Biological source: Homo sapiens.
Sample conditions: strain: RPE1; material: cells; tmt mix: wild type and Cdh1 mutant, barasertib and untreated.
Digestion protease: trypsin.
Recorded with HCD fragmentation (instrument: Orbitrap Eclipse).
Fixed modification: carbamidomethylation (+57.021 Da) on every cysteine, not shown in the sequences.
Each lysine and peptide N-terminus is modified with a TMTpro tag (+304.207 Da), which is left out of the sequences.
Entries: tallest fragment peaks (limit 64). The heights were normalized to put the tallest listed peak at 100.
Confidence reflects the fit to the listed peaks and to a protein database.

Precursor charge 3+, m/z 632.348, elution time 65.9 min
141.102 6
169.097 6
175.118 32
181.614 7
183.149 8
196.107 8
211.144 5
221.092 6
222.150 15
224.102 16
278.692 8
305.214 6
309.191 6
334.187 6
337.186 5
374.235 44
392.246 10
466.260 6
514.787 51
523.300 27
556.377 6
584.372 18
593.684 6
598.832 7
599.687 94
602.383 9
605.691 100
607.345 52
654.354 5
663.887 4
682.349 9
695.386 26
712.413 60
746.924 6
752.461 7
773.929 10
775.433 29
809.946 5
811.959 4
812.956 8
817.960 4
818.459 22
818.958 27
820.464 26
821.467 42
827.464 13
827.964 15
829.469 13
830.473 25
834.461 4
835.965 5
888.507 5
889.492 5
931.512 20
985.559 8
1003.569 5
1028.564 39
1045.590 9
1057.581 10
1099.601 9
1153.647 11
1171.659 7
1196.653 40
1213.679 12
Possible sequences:
* S[Phospho]PLPAPPRPFLYR	99%
Modified residues: phosphorylation on S1
Explained intensity: 50%
Backbone bonds with an ion: 6 of 12
Protein's organism: Homo sapiens
Observed mass: 1894.022 Da
Fragment assignments: 141.102: int. PA-28 | 169.097: int. PA | 175.118: y1 | 183.149: int. PL-28 | 211.144: int. PL | 305.214: intact tag | 466.260: y7-17^2 | 514.787: y8-17^2 | 523.300: y8^2 | 584.372: b3-98 | 598.832: y10-17^2 | 599.687: prec-98^3 | 607.345: y10^2 | 654.354: a3 | 663.887: y11^2 | 682.349: b3 | 695.386: y5 | 712.413: y12^2 | 752.461: b5-98 | 834.461: y6-17 | 931.512: y7-17 | 1028.564: y8-17 | 1045.590: y8 | 1099.601: y9-17 | 1196.653: y10-17 | 1213.679: y10